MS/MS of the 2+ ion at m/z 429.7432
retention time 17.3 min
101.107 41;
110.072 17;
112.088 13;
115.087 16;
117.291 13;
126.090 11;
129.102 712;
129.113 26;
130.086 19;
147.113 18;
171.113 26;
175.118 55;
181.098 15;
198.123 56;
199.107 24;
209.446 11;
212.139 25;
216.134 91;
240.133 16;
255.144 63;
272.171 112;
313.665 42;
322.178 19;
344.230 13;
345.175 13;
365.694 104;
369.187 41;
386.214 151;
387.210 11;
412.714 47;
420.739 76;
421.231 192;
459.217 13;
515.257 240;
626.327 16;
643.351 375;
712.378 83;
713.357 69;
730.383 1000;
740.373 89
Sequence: KSKENPR
How sure: secure, 99%
Mods: none | Explained intensity: 74% | Cleavages seen: 6 of 6 | Taxon: Homo sapiens | Order not shown by the fragments: none
Interpreted peaks: 175.118 is y1 | 272.171 is y2 | 386.214 is y3 | 515.257 is y4 | 643.351 is y5 | 322.178 is y5²⁺ | 730.383 is y6 | 365.694 is y6²⁺ | 216.134 is b2 | 344.230 is b3 | 255.144 is y2-NH3 | 369.187 is y3-NH3 | 626.327 is y5-NH3 | 313.665 is y5-NH3²⁺ | 712.378 is y6-H2O | 713.357 is y6-NH3 | 198.123 is b2-H2O | 199.107 is b2-NH3 | 101.107 is a1 | 420.739 is p-H2O²⁺ | 421.231 is p-NH3²⁺ | 345.175 is internal-SKE | 459.217 is internal-SKEN | 112.088 is immonium R-NH3 | 129.113 is immonium R

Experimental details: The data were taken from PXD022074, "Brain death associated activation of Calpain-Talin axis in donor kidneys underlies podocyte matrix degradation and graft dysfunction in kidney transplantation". The biological material was derived from Homo sapiens. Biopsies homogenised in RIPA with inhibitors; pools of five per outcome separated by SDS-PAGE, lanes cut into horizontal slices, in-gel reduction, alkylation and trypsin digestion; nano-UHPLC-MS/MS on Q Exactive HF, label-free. Experimental condition: run type: fraction series; material: kidney cortex biopsy, pooled; fraction: gel slice 20. For digestion, trypsin was used. Recorded on Q Exactive HF.